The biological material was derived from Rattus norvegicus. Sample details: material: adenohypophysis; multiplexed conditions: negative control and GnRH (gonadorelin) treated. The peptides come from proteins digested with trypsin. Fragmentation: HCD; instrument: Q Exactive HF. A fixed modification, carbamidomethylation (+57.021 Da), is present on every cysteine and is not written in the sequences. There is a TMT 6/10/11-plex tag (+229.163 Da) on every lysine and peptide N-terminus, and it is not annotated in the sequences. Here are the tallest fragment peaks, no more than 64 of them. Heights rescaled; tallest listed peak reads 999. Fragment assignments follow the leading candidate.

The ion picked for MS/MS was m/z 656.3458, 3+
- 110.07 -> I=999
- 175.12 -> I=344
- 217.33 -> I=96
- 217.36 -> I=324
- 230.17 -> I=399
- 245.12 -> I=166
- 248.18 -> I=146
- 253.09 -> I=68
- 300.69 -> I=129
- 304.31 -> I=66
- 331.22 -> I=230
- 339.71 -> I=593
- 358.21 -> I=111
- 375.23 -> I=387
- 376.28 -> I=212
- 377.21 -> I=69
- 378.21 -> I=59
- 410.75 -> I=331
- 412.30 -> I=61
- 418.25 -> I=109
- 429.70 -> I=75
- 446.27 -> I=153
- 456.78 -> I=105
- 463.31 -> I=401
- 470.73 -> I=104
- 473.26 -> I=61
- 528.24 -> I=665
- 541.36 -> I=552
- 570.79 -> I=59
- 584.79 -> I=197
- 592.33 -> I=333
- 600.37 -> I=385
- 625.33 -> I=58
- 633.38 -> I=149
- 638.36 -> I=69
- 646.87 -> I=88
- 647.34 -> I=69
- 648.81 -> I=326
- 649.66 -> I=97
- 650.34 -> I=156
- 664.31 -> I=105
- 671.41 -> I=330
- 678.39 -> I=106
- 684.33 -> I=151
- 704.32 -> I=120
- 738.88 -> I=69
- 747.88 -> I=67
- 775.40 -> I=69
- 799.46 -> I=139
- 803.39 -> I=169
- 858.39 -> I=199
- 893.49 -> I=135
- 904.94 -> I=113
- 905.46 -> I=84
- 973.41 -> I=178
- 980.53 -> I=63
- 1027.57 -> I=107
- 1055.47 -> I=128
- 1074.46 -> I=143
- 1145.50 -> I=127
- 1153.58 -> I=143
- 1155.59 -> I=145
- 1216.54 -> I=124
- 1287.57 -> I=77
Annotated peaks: [(110.07, "imm H"), (230.17, "cleaved tag"), (253.09, "int. HD"), (300.69, "y3++"), (376.28, "y1"), (456.78, "y6++"), (463.31, "y2"), (470.73, "b6++"), (473.26, "b2"), (528.24, "b7++"), (584.79, "b8++"), (600.37, "y3"), (648.81, "b9++"), (650.34, "precursor-H2O+++"), (671.41, "y4"), (684.33, "b10++"), (704.32, "b4"), (738.88, "y11-H2O++"), (747.88, "y11++"), (799.46, "y5"), (803.39, "b5"), (1027.57, "y7"), (1055.47, "b7")]
Best hit: QDACVHDLQAHSK
ID confidence: 99%
Could also be: none found
Mods: only the fixed ones; Elemental formula: C77[13C]8H137N23[15N]2O26S; Calculated mass: 1966.0096 Da; Bond coverage: 10 of 12; Protein: TBL1X/Y related 1 (Tbl1x, A0A0G2JY80); Protein's organism: Rattus norvegicus; Neutral mass: 1966.016 Da; Stretches of unproven order: Q1-D2, A3-C4